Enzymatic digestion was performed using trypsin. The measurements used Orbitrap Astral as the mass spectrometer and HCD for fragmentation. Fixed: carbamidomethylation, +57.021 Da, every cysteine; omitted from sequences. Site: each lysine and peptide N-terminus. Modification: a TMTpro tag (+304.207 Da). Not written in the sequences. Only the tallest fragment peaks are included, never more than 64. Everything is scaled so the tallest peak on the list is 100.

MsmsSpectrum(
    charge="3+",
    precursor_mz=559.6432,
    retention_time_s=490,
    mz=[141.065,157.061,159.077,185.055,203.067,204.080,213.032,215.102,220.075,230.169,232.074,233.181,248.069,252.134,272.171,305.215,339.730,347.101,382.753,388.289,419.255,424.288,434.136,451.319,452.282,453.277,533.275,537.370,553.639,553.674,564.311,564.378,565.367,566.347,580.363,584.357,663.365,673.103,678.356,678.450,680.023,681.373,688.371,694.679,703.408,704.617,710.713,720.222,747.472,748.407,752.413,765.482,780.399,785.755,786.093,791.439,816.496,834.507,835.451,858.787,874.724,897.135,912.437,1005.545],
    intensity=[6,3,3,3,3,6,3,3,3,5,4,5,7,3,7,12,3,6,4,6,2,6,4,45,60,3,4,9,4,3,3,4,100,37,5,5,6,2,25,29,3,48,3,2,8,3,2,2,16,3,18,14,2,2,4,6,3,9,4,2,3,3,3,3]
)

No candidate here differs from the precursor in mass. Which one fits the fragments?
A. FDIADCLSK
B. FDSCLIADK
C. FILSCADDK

Option C, FILSCADDK. Series b and y, matched ions: 2 for A, 3 for B and 9 for C.

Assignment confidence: confident, 99%
Annotated peaks: {"internal CA-CO": 204.080, "internal SC-CO": 220.075, "internal CA": 232.074, "internal SC": 248.069, "intact tag": 305.215, "internal CAD": 347.101, "a_1": 424.288, "internal SCAD": 434.136, "y_1": 451.319, "b_1": 452.282, "a_2": 537.370, "prec-H2O+++": 553.639, "b_2": 565.367, "y_2": 566.347, "y_3-H2O": 663.365, "b_3": 678.450, "y_3": 681.373, "b_4-H2O": 747.472, "y_4": 752.413, "b_4": 765.482, "y_5": 912.437}